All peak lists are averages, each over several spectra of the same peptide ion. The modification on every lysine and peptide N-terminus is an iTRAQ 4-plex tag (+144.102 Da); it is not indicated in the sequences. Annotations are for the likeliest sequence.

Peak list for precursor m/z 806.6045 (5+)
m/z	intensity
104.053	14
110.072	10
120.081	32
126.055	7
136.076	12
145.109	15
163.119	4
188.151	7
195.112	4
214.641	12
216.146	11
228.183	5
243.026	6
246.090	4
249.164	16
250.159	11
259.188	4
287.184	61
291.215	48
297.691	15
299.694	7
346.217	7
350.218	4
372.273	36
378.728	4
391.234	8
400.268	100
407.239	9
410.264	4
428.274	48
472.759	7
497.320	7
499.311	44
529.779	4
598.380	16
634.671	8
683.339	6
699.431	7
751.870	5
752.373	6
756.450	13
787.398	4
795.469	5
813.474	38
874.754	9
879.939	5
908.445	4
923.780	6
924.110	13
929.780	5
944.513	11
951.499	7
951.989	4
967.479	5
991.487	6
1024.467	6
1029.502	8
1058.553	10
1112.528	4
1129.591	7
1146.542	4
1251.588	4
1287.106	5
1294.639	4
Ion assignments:
291.215 → y1
428.274 → y2
214.641 → y2++
499.311 → y3
250.159 → y3++
598.380 → y4
299.694 → y4++
699.431 → y5
350.218 → y5++
756.450 → y6
378.728 → y6++
813.474 → y7
407.239 → y7++
944.513 → y8
472.759 → y8++
1058.553 → y9
529.779 → y9++
1129.591 → y10
216.146 → b1
287.184 → b2
400.268 → b3
497.320 → b4
752.373 → b19+++
929.780 → b24+++
967.479 → b25+++
410.264 → y2-H2O
787.398 → y14-NH3++
1294.639 → y23-H2O++
951.499 → b16-H3PO4++
991.487 → b16-H2O++
188.151 → a1
259.188 → a2
372.273 → a3
195.112 → int. PP
246.090 → int. NM
391.234 → int. PPPV
683.339 → int. PPPVYE
104.053 → imm(M)
110.072 → imm(H)
120.081 → imm(F)
136.076 → imm(Y)
145.109 → whole tag
951.989 → b16-H3PO4++ 13C
Call: AAIPPPVYEEPDRPRS[Phospho]PTGPSNSFLANMGGTVAHK (likely); AAIPPPVYEEPDRPRSPTGPSNS[Phospho]FLANMGGTVAHK (unlikely); AAIPPPVYEEPDRPRSPTGPS[Phospho]NSFLANMGGTVAHK (unlikely)
The peaks do not settle the modification site.
Source protein: Splicing factor 45 (Rbm17, Q8JZX4) | Species: Mus musculus

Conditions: The sample derives from Mus musculus. Method used for fragmentation: HCD.